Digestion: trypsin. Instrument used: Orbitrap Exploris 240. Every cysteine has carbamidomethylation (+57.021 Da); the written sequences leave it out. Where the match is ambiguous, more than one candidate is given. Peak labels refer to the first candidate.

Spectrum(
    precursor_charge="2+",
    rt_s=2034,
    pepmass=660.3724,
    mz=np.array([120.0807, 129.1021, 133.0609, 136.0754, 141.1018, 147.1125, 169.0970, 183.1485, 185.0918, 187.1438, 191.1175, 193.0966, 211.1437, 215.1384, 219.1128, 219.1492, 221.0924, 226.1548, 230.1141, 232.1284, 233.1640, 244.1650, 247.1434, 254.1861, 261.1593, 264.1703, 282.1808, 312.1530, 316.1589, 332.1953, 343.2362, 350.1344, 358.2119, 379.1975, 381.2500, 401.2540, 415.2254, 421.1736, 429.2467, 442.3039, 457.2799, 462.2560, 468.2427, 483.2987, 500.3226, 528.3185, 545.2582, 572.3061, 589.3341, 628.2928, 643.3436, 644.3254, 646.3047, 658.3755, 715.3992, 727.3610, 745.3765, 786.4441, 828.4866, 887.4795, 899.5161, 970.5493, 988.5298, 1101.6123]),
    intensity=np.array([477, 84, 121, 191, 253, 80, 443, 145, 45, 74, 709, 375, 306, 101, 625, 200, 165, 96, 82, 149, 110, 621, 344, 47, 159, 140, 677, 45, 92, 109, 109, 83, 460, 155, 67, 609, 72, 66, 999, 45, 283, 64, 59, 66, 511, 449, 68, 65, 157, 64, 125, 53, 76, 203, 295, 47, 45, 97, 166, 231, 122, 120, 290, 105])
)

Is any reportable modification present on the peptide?
Nope.

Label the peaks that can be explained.
* 147.11 = y1
* 244.17 = y2
* 343.24 = y3
* 442.30 = y4
* 658.38 = y6
* 786.44 = y7
* 887.48 = y8
* 988.53 = y9
* 1101.61 = y10
* 219.11 = b2
* 332.20 = b3
* 129.10 = y1-H2O
* 226.15 = y2-H2O
* 745.38 = b7-H2O
* 191.12 = a2
* 120.08 = imm(F)

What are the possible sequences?
AFLTTQTDVVPK
Assignment confidence: 0.90
Lower-ranked matches: nothing close

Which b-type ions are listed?
b2 and b3.

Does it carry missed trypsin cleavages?
No.

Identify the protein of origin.
glycerophosphodiester phosphodiesterase (OLEA9_A085544, A0A8S0PVG8), residues 595 to 606.

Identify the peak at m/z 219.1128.
The ion b2 accounts for m/z 219.1128: the first 2 residues (AF), charge 1+.